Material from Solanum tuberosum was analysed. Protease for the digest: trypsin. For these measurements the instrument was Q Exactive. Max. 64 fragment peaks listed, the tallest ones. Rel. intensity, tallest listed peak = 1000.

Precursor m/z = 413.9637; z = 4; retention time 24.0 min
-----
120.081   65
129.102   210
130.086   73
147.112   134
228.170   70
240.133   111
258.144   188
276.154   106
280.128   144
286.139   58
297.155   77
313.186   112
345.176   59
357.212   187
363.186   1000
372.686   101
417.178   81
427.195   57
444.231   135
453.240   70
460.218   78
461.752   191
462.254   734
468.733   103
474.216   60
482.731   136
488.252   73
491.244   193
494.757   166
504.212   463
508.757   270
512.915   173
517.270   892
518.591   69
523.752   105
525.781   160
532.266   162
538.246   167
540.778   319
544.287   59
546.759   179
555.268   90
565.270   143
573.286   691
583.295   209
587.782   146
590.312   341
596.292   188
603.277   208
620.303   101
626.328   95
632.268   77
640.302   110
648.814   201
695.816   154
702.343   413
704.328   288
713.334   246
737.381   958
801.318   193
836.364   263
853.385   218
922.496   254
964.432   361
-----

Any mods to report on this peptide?
Yes - carbamidomethylation on K7.

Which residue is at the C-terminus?
Lysine (K)

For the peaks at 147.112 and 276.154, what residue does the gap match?
Here the gap is 129.042, a match for glutamate (E) with its residue mass of 129.043.

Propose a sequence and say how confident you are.
VKEMDQK[Carbamidomethyl]FQVSEK, probable, 90%

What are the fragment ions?
mz,ion
363.186,y3
737.381,y6
517.270,y8-NH3²⁺
462.254,y4
573.286,y5-NH3
504.212,int KEMD
590.312,y5
704.328,y11-H2O²⁺
922.496,y7
713.334,y11²⁺
129.102,y1-H2O
583.295,y9²⁺
603.277,b5
648.814,y10²⁺
461.752,y7²⁺
596.292,b9²⁺
258.144,y2-H2O
357.212,b3
532.266,b8²⁺
525.781,y8²⁺
587.782,b9-NH3²⁺
147.112,y1
640.302,y10-NH3²⁺
276.154,y2
523.752,b8-NH3²⁺
130.086,y1-NH3
488.252,b4
228.170,b2
453.240,y7-NH3²⁺
518.591,y12³⁺
120.081,imm. F
345.176,y3-H2O

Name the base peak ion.
What appears at m/z 363.186 is y3, namely the last 3 residues (SEK), charge 1+.